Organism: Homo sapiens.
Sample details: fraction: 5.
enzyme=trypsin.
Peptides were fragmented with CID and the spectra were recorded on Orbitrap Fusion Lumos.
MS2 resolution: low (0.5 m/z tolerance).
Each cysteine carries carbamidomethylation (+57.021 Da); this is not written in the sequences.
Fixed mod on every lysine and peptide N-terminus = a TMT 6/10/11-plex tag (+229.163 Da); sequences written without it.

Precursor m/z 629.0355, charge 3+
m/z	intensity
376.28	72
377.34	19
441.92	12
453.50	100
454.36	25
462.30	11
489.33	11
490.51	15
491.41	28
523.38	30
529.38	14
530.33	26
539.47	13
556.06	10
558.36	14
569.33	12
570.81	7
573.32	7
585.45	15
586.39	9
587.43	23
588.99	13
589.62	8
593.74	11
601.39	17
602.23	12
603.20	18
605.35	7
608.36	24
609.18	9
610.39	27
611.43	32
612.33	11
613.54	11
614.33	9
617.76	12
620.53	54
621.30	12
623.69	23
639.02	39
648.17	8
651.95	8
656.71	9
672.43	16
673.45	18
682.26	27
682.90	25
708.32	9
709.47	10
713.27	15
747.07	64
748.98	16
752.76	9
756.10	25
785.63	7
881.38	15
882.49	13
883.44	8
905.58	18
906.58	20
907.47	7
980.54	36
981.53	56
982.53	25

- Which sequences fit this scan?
  M(+15.99)LYDIVPVVSFK
Probability: 0.99

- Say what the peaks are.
  y1 376.28, y2 523.38, y3 610.39, y4 709.47, y6 905.58, y6^2 453.50, b5 881.38, b6 980.54, b7^2 539.47, b8^2 588.99, a2 462.30, y1+i 377.34

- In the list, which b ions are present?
  b5, b6, b7 and b8.